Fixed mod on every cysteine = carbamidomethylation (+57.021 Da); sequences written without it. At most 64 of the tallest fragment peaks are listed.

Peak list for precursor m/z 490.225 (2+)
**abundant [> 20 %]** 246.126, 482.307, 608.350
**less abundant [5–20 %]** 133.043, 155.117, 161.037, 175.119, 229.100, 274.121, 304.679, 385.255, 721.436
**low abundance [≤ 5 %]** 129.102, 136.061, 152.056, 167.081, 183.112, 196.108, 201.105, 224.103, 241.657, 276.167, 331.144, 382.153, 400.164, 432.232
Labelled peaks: 175.119 [y1 +R] | 385.255 [y3 +LP] | 274.121 [b2 +CL] | 608.350 [y6-H3PO4] | 304.679 [y6-H3PO4 2+] | 721.436 [y7-H3PO4] | 133.043 [a1] | 246.126 [a2]
First choice: CLS[Phospho]PGLPR - 0.60 or CLS[Phospho]GPLPR - 0.35

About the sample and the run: Taxonomy: Homo sapiens. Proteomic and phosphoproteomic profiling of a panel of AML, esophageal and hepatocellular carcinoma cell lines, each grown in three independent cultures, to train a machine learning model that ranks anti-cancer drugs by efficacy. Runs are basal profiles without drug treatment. Sample details: material: cancer cell line. Proteins were cut into peptides with trypsin. Instrument: Q Exactive Plus.